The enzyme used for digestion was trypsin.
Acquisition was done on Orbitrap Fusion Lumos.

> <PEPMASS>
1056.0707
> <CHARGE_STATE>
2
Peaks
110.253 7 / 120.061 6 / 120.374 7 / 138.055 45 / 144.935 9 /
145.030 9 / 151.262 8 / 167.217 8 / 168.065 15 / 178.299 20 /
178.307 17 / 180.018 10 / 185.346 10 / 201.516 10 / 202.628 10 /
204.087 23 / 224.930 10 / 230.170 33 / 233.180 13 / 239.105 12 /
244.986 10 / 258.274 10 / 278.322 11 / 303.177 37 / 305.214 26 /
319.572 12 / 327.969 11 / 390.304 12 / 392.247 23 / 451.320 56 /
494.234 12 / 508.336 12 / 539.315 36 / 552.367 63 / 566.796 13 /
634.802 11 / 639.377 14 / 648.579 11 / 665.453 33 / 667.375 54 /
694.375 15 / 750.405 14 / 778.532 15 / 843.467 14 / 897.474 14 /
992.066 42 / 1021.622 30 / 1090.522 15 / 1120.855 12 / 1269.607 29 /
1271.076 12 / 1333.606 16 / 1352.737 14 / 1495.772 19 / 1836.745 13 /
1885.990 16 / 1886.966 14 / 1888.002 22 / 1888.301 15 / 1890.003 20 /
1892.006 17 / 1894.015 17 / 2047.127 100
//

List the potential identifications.
(+304.21)-SFQM(+15.99)FENEIITK(+304.21) 99%

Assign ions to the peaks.
m/z 305.214: intact tag
m/z 392.247: b1
m/z 451.320: y1
m/z 539.315: b2
m/z 552.367: y2
m/z 639.377: a3
m/z 665.453: y3
m/z 667.375: b3
m/z 778.532: y4
m/z 897.474: b5-CH4SO
m/z 1021.622: y6
m/z 1090.522: b6
m/z 1269.607: b8-CH4SO
m/z 1333.606: b8
m/z 1495.772: b10-CH4SO

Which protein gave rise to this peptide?
Dedicator of cytokinesis protein 1 (Dock1, Q8BUR4), residues 1120 to 1131.

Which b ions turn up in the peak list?
b1, b2, b3, b6 and b8.